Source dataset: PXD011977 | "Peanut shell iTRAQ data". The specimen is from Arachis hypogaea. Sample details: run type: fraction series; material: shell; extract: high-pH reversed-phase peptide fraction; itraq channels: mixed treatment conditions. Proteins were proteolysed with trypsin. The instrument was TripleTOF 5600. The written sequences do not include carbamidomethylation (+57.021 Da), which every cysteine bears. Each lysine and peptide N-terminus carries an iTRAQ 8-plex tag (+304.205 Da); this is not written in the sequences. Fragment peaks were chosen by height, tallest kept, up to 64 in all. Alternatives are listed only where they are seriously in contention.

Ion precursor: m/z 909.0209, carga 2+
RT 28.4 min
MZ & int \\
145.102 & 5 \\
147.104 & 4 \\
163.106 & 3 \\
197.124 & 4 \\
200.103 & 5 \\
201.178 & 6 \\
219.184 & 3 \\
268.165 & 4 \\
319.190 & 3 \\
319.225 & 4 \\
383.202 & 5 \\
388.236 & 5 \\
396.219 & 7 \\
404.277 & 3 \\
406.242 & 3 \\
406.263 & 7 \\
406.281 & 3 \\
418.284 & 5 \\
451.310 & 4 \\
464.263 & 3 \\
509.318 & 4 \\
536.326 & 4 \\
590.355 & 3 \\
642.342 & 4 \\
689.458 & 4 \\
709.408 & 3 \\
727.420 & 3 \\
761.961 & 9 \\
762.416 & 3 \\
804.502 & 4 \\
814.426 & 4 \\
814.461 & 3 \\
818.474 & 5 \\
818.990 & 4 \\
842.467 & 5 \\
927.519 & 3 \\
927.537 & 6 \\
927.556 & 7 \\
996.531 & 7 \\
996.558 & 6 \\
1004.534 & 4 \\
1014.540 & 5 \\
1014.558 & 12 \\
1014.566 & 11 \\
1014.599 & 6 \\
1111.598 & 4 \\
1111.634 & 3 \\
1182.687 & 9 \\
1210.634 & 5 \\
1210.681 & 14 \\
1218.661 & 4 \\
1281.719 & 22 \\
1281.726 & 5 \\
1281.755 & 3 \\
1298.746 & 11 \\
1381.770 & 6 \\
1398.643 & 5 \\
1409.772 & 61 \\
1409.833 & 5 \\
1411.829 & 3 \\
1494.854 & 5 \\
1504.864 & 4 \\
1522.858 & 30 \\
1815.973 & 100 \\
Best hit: TPSHSISPVAQLIY [0.99]
PTMs: only the fixed ones; Elemental formula: C76[13C]7H133N20[15N]O24; Precursor error: +12.9 ppm; Intensity explained: 40%; Cleavages seen: 11 of 13; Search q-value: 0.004; Observed mass: 1816.027 Da
Fragment assignments:
m/z 406.263: b1
m/z 590.355: b3
m/z 814.426: b5
m/z 927.519: b6
m/z 1014.558: b7
m/z 1111.598: b8
m/z 1210.681: b9
m/z 1281.719: b10
m/z 1409.772: b11
m/z 1522.858: b12
m/z 818.474: b13(2+)
m/z 1210.634: y11-17
m/z 996.531: b7-18
m/z 1504.864: b12-18
m/z 1182.687: a9
m/z 1381.770: a11
m/z 1494.854: a12
m/z 268.165: internal-PVA